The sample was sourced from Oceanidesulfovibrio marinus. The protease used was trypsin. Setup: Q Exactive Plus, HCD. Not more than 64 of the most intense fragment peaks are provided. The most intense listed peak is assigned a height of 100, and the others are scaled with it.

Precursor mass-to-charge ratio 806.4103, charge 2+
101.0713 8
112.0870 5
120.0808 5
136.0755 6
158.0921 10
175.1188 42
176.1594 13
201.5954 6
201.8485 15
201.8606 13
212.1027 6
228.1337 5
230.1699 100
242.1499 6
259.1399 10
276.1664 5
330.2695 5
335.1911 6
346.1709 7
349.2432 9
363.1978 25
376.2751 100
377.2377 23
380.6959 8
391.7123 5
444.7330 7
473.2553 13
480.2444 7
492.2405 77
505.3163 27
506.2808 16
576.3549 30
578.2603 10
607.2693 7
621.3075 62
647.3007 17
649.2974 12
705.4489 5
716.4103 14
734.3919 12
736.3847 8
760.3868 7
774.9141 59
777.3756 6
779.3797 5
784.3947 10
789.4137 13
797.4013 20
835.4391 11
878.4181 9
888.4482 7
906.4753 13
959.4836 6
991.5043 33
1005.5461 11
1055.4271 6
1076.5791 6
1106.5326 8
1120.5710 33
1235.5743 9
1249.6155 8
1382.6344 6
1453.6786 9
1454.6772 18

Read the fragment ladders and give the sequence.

The precursor sits at m/z 806.4103 with charge 2+, so the neutral mass is 1610.806 Da.

The y series goes from the C-terminus, and its starting value is water plus a proton (19.018):
y1 175.1188: +156.1010 = R
y2 276.1664: +101.0476 = T
y3 363.1978: +87.0314 = S
y4 492.2405: +129.0427 = E
y5 607.2693: +115.0288 = D
y7 777.3756: +170.1063 = tentatively A + V, or G + L/I, order unknown
y8 878.4181: +101.0425 = T
y9 991.5043: +113.0862 = L/I
y10 1106.5326: +115.0283 = D
y11 1235.5743: +129.0417 = E
Taking the last y ion from MH+ leaves 376.24 = F with the terminal +229.16

b series, reading in from the N-terminus, initial value a proton (1.007):
b1 377.2377: +376.2304 = F with the terminal +229.16
b2 506.2808: +129.0431 = E
b3 621.3075: +115.0267 = D
b4 734.3919: +113.0844 = L/I
b5 835.4391: +101.0472 = T
b6 906.4753: +71.0362 = A
b7 1005.5461: +99.0708 = V
b8 1120.5710: +115.0249 = D
b9 1249.6155: +129.0445 = E
MH+ - H2O - last b ion: 344.19 = an unread stretch

Spectrum assigned to [TMT6plex]-FEDLTAVDESTR (calc. 1610.799 Da). The ladders do not distinguish L from I.

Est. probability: 99%
Peak assignments: immonium R-NH3 (112.0870), immonium F (120.0808), y1-NH3 (158.0921), y1 (175.1188), tag ion (230.1699), y2-NH3 (259.1399), y2 (276.1664), y3-NH3 (346.1709), a1 (349.2432), y3 (363.1978), b1 (377.2377), y4 (492.2405), b2 (506.2808), y5 (607.2693), b3 (621.3075), b4 (734.3919), y7 (777.3756), parent-H2O^2 (797.4013), b5 (835.4391), y8 (878.4181), b6 (906.4753), y9 (991.5043), b7 (1005.5461), y10 (1106.5326), b8 (1120.5710), y11 (1235.5743), b9 (1249.6155)